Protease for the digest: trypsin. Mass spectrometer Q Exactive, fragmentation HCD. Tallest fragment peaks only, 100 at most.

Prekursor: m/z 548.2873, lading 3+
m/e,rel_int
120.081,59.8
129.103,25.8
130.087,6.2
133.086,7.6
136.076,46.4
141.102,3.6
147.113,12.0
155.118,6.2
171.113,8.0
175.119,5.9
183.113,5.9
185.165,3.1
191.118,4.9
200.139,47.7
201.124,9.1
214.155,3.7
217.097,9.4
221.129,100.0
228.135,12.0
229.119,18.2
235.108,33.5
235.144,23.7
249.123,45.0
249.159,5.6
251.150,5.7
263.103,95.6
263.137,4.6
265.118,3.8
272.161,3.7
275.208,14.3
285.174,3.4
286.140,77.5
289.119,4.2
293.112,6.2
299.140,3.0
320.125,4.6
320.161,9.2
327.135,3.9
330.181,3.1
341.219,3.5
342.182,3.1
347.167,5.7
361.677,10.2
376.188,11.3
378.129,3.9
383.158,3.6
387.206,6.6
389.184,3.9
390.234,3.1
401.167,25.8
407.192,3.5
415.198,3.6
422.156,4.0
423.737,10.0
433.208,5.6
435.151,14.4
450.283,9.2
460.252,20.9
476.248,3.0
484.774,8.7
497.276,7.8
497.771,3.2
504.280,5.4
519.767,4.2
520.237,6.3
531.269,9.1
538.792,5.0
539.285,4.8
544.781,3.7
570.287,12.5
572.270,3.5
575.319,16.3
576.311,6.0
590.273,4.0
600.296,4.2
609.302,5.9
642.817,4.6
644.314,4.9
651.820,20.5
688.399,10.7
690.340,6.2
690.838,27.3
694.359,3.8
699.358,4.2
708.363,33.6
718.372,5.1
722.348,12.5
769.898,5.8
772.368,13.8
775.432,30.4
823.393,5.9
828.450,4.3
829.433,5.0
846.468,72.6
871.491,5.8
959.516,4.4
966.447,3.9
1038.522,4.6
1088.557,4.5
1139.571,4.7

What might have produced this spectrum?
NILYTSKEEDFRK 0.99

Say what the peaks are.
m/z 147.113: y(1)
m/z 450.283: y(3)
m/z 694.359: y(5)
m/z 823.393: y(6)
m/z 476.248: y(7)^2
m/z 1038.522: y(8)
m/z 519.767: y(8)^2
m/z 1139.571: y(9)
m/z 570.287: y(9)^2
m/z 651.820: y(10)^2
m/z 708.363: y(11)^2
m/z 228.135: b(2)
m/z 341.219: b(3)
m/z 504.280: b(4)
m/z 129.103: y(1)-H2O
m/z 130.087: y(1)-NH3
m/z 642.817: y(10)-H2O^2
m/z 699.358: y(11)-H2O^2
m/z 200.139: a(2)
m/z 120.081: imm(F)
m/z 136.076: imm(Y)

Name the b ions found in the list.
b2, b3 and b4.